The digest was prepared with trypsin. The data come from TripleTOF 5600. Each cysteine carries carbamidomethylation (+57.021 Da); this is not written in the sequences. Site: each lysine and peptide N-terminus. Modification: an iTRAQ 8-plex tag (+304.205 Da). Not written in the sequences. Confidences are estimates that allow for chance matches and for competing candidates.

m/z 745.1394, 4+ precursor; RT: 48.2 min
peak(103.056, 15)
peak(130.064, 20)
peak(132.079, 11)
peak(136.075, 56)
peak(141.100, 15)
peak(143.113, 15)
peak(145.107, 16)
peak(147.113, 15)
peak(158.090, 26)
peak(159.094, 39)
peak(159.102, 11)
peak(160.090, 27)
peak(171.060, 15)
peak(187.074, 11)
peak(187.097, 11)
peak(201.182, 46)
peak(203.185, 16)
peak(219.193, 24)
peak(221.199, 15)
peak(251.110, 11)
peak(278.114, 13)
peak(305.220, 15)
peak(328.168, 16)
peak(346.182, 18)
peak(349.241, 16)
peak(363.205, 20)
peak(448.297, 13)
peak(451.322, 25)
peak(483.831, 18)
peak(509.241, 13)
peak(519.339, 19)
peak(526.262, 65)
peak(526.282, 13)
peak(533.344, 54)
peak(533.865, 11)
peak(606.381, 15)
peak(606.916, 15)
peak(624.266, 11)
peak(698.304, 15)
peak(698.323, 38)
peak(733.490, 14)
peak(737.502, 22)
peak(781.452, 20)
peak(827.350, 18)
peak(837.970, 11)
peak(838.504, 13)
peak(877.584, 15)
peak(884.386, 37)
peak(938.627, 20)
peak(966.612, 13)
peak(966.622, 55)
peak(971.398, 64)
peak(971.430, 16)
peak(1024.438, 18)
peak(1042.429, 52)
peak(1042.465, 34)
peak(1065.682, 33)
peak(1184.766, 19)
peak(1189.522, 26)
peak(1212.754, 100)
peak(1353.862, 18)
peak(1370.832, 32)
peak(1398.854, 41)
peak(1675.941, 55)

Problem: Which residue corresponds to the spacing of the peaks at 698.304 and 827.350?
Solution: Observed difference: 129.046. Matching residue: glutamate (E). Residue mass: 129.043.

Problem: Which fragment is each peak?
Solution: 363.205: y3 +STR, 526.262: y4 +Y, 698.304: y6 +GD, 827.350: y7 +E, 884.386: y8 +G, 971.398: y9 +S, 1042.429: y10 +A, 1189.522: y11 +F, 737.502: b1 +K, 448.297: b3++ +GT, 966.622: b4 +A, 1065.682: b5 +V, 533.344: b5++, 1212.754: b6 +F, 1398.854: b7 +W, 781.452: b8++ +Y, 1675.941: b9 +N, 158.090: y1-NH3, 509.241: y4-NH3, 624.266: y5-NH3, 1024.438: y10-H2O, 877.584: b3-H2O, 938.627: a4, 1184.766: a6, 1370.832: a7, 278.114: internal-YN, 136.075: imm(Y), 159.094: imm(W)

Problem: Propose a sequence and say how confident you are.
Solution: KGTAVFWYNLFASGEGDYSTR
Match probability: 99%